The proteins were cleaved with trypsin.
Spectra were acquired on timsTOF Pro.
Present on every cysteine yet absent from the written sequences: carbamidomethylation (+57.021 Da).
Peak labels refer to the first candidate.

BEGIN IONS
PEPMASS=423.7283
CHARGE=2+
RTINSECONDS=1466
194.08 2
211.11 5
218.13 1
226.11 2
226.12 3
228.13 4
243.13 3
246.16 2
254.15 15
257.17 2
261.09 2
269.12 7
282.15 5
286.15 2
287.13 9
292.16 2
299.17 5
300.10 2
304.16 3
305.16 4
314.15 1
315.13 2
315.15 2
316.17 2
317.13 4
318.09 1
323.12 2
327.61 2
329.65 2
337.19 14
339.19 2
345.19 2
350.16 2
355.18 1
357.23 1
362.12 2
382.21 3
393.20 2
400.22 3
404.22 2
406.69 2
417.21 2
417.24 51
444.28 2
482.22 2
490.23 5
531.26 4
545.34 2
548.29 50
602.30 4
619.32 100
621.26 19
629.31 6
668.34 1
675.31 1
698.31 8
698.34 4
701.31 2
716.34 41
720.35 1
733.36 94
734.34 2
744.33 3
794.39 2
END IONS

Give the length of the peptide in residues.
The peptide is 7 residues long.

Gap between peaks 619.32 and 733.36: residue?
The residue mass of asparagine (N) is 114.04, which matches the gap of 114.04.

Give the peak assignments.
  211.11 b2-NH3
  228.13 b2
  243.13 internal LE
  282.15 b3-NH3
  286.15 y2-H2O
  287.13 y2-NH3
  299.17 b3
  304.16 y2
  316.17 internal AML
  317.13 internal NAM
  400.22 y3-NH3
  417.24 y3
  531.26 y4-NH3
  548.29 y4
  602.30 y5-NH3
  619.32 y5
  716.34 y6-NH3
  733.36 y6

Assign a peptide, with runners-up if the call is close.
LNAMLER - 99%

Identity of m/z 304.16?
The m/z 304.16 peak is y2, meaning the last 2 residues (ER), charge 1+.

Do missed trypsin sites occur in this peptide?
The peptide contains none.